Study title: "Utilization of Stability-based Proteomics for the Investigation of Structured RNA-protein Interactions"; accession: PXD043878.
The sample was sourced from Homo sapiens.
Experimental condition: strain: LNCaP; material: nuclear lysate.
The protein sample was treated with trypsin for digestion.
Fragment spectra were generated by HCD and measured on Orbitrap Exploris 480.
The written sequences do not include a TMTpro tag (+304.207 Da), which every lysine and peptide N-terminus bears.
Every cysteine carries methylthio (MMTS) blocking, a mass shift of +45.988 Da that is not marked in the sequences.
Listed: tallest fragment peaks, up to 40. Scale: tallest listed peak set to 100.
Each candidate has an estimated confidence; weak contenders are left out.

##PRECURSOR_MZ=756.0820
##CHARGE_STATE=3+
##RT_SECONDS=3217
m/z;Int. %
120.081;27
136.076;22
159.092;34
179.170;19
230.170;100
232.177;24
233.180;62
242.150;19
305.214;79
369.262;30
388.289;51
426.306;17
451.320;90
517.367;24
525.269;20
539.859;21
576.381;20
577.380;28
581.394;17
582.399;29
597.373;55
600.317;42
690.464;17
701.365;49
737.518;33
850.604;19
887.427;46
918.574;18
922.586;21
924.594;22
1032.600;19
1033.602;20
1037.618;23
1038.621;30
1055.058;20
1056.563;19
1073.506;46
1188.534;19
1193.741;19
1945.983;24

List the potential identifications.
KILDDWGETCK (confidence 99%)

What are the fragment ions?
imm W at 159.092, intact tag at 305.214, b1++ at 369.262, y1 at 451.320, b4++ at 539.859, b5++ at 597.373, y2 at 600.317, y3 at 701.365, b1 at 737.518, b2 at 850.604, y5 at 887.427, y6 at 1073.506, y7 at 1188.534, b5 at 1193.741

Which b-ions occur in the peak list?
b1, b2, b4 and b5.